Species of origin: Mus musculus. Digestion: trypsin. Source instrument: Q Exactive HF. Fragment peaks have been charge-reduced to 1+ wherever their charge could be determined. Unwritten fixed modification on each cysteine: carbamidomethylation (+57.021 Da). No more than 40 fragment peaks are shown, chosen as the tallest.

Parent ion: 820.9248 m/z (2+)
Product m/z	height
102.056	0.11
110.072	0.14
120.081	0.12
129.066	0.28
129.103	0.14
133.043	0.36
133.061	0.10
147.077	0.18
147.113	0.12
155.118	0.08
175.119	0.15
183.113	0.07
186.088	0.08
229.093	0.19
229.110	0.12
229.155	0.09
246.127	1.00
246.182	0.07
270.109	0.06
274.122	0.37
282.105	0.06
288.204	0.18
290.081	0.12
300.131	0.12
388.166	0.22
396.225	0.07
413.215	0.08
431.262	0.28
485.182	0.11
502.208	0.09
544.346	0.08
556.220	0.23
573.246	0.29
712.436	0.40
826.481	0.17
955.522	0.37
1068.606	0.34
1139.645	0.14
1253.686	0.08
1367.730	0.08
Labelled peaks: [(102.056, "imm E"), (129.103, "y1-18"), (133.043, "a1"), (147.113, "y1"), (186.088, "int NA"), (229.093, "int NN"), (229.155, "y2-17"), (246.127, "a2"), (246.182, "y2"), (274.122, "b2"), (300.131, "int NNA"), (388.166, "b3"), (396.225, "int NPAL"), (413.215, "int LNNA"), (431.262, "y4"), (485.182, "b4-17"), (502.208, "b4"), (544.346, "y5"), (556.220, "b5-17"), (573.246, "b5"), (712.436, "y7"), (826.481, "y8"), (955.522, "y9"), (1068.606, "y10"), (1139.645, "y11"), (1253.686, "y12"), (1367.730, "y13")]
Proposed sequence: CLNNAIENPALNAVK
Probability correct: 0.99
Other possibilities: n/a
Chemical formula: C69H117N21O23S; Calculated mass: 1639.8352 Da; Mass error: -0.1 ppm; Intensity explained: 77%; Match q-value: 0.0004; Source protein: Band 4.1-like protein 5 (Epb41l5, Q8BGS1); Order not fixed by the main ion series: C1-L2, P9-A10, N12-A13